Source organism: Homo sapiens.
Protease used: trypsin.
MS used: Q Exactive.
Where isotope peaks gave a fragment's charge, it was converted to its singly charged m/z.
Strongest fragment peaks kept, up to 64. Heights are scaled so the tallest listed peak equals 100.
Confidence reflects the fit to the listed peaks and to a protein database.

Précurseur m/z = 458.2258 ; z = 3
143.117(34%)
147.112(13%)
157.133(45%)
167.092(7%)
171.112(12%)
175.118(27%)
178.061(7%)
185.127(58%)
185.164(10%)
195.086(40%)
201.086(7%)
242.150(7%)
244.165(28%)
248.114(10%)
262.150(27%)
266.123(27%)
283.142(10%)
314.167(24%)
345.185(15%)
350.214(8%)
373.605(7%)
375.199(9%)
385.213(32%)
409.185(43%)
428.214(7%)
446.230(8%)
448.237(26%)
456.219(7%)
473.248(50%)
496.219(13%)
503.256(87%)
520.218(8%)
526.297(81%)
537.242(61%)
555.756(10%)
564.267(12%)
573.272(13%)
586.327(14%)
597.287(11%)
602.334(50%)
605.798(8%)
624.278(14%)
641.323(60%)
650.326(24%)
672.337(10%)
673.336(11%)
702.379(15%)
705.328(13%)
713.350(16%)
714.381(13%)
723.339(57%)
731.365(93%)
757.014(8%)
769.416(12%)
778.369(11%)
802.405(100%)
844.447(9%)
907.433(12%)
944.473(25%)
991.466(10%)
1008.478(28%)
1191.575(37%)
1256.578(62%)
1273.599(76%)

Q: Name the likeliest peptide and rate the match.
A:
- VAGHTEQLQM[Oxidation]SR | near certain

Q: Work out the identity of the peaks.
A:
| m/z | ion |
|---|---|
| 1273.599 | y11 |
| 1256.578 | y11-NH3 |
| 537.242 | y4 |
| 723.339 | b7 |
| 473.248 | y4-CH4SO |
| 409.185 | y3 |
| 143.117 | a2 |
| 1008.478 | y8 |
| 262.150 | y2 |
| 266.123 | int(AGH) |
| 175.118 | y1 |
| 944.473 | y8-CH4SO |
| 650.326 | y5 |
| 345.185 | y3-CH4SO |
| 586.327 | y5-CH4SO |
| 705.328 | b7-H2O |
| 573.272 | y9²⁺ |
| 907.433 | y7 |
| 171.112 | b2 |
| 564.267 | y9-H2O²⁺ |
| 520.218 | y4-NH3 |

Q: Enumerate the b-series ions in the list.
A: b2 and b7.

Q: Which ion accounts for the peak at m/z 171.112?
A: m/z 171.112 corresponds to b2, i.e. the first 2 residues (VA), charge 1+.

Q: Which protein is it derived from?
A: Keratin, type I cytoskeletal 19 (KRT19, P08727), residues 282 to 293.